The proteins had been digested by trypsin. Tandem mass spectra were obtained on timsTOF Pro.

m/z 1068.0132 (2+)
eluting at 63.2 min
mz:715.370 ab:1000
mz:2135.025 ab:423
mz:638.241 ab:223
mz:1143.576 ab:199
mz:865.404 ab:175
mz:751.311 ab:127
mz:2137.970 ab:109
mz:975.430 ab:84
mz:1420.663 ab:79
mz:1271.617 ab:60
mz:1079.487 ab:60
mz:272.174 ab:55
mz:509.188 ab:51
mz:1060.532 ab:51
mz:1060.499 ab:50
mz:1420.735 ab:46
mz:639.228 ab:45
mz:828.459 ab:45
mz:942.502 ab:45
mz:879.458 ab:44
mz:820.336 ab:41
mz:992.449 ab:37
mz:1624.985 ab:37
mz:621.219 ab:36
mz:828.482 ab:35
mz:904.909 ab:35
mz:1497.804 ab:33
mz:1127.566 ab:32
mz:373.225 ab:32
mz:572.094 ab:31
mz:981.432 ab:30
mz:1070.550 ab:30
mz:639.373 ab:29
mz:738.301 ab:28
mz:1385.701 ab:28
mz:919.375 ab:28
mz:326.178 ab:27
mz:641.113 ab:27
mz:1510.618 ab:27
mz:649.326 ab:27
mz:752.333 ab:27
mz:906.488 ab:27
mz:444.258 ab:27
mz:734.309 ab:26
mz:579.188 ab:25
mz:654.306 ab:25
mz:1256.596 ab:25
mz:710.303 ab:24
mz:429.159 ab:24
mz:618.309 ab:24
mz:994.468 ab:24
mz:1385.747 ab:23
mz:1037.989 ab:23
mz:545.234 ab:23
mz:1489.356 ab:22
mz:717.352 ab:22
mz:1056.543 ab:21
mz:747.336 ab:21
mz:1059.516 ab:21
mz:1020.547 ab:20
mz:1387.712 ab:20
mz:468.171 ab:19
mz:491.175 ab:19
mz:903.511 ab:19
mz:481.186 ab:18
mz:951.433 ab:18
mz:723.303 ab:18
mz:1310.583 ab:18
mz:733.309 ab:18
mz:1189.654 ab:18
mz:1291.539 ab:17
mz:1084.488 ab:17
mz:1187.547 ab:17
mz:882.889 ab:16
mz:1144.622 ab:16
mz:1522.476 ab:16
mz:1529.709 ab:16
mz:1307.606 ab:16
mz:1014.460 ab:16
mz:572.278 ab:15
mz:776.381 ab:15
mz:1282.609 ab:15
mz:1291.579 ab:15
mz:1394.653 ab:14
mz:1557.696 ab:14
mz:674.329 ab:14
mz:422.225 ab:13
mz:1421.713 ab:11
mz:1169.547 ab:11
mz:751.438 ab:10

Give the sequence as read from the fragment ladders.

In neutral form, the 2+ precursor at m/z 1068.0132 has a mass of 2134.012 Da.

y series, read from the C-terminus, starting from water plus a proton (19.018):
y2 272.174: +253.156 = a gap consistent with P + R
y3 373.225: +101.051 = T
y4 444.258: +71.033 = A
y6 618.309: +174.051 = tentatively S + S
y7 715.370: +97.061 = P
y8 828.459: +113.089 = L/I
y9 942.502: +114.043 = N
y10 1056.543: +114.041 = N
y11 1143.576: +87.033 = S
y12 1271.617: +128.041 = Q
y14 1497.804: +226.187 = tentatively L/I + L/I
End of the y ladder to MH+: 637.22 = a stretch of undetermined residues

The b series is read from the N-terminus and starts from a proton (1.007):
b? 509.188: +508.181 = a stretch of undetermined residues
b? 638.241: +129.053 = E
b? 751.311: +113.070 = L/I
b? 992.449: +241.138 = a gap consistent with L/I + Q
b? 1079.487: +87.038 = S
b? 1420.663: +341.176 = a stretch of undetermined residues

b 751.311 plus y 1271.617 differs from the neutral mass plus two protons by 113.10 = L/I

So far the sequence reads <gap 508.181>ELLQSNNLP<gap 174.051>AT<gap 253.156>, with masses in place of the unread parts. I and L are not distinguished.

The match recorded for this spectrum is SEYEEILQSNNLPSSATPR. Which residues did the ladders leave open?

508.181: SEYE, 508.181 by calculation
174.051: SS, 174.064 by calculation
253.156: PR, 253.154 by calculation
Whole peptide: calculated 2134.018 Da, measured 2134.012.

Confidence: confident, 99%
Identified fragments:
- 272.174: y2 +PR
- 373.225: y3 +T
- 444.258: y4 +A
- 618.309: y6 +SS
- 715.370: y7 +P
- 828.459: y8 +L
- 942.502: y9 +N
- 1056.543: y10 +N
- 1143.576: y11 +S
- 1271.617: y12 +Q
- 1497.804: y14 +IL
- 509.188: b4
- 638.241: b5 +E
- 751.311: b6 +I
- 992.449: b8 +LQ
- 1079.487: b9 +S
- 1420.663: b12 +NNL
- 491.175: b4-H2O
- 733.309: b6-H2O
- 975.430: b8-NH3
- 1059.516: prec-NH3++
- 2135.025: prec